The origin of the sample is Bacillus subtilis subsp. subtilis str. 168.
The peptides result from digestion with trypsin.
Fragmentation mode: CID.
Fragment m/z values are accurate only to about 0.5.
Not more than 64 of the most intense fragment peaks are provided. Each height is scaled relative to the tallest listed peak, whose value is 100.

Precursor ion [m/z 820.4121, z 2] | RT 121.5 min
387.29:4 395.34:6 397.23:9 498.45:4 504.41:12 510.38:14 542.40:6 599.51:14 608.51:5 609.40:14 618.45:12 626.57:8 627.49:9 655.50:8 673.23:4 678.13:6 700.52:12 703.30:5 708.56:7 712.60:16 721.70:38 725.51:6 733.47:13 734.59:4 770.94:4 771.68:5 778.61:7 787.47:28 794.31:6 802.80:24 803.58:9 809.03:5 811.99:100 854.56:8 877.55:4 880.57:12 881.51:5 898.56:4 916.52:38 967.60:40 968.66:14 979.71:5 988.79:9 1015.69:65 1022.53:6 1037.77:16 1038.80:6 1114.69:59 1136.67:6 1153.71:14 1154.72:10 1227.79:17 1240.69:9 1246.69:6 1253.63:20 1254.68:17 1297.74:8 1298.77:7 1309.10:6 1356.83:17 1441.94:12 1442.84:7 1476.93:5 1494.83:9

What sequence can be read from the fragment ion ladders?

With m/z 820.4121 and charge 2+, the precursor has a neutral mass of 1638.810 Da.

Stepping through the y ions from the C-terminus, beginning from water plus a proton (19.018):
y 504.41: +485.39 = a gap of unknown composition
y 618.45: +114.04 = N
y 733.47: +115.02 = D
y 880.57: +147.10 = F
y 967.60: +87.03 = S
y 1153.71: +186.11 = W
y 1240.69: +86.98 = S
y 1297.74: +57.05 = G
y 1441.94: +144.20 = a gap, perhaps G + S
Interval from the last y ion to the full peptide (MH+): 197.88 = a gap, perhaps P + T, or V + V

Combined: <197.88><144.20>GSWSFDN<485.39>. These steps give only the mass of each gap.

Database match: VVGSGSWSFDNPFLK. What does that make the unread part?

- VV: calculated 198.137, observed 197.88
- GS: calculated 144.053, observed 144.20
- PFLK: calculated 485.300, observed 485.39
Total: 1638.804 Da calculated, 1638.810 Da from the precursor.

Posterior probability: 99%
Interpreted peaks: y4 (504.41) | y5 (618.45) | b7-18 (655.50) | y13-18^2 (712.60) | y13^2 (721.70) | y6 (733.47) | y6+i (734.59) | y14^2 (770.94) | y7 (880.57) | y7+i (881.51) | y8 (967.60) | y8+i (968.66) | b10 (1022.53) | y9 (1153.71) | y9+i (1154.72) | y10 (1240.69) | y11 (1297.74) | y11+i (1298.77) | y13 (1441.94) | y13+i (1442.84)